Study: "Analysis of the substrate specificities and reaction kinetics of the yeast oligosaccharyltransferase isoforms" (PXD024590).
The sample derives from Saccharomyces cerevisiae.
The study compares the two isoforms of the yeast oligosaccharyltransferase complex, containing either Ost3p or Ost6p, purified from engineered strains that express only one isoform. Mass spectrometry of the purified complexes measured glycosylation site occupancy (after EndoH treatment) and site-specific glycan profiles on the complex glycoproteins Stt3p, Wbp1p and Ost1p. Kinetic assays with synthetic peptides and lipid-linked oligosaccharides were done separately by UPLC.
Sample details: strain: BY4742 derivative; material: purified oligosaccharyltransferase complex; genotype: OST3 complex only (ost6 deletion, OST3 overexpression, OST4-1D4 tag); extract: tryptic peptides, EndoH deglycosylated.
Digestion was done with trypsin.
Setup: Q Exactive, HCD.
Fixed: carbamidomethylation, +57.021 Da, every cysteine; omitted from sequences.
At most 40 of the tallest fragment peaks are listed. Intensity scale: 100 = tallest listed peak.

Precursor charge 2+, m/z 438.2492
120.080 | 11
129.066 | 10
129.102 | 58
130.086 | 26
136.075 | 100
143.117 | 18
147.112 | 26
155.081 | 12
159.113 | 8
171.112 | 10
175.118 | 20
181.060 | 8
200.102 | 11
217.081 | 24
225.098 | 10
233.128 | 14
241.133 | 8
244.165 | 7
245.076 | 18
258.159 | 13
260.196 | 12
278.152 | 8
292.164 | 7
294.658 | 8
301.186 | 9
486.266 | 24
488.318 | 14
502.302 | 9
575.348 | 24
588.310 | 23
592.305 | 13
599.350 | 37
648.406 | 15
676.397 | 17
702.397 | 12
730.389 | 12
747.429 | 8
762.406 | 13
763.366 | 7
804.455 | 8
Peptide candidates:
#1 AGATSSIIR (0.99)
Modified residues: none
Formula: C36H66N12O13
Precursor mass error: -3.9 ppm
Bond coverage: 6 of 8
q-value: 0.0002
Protein's organism: Saccharomyces cerevisiae
Neutral mass: 874.484 Da
Residues the ladder does not order: S6-I8
Fragment matches:
175.118: y1
488.318: y4
575.348: y5
676.397: y6
747.429: y7
804.455: y8
129.066: b2
200.102: b3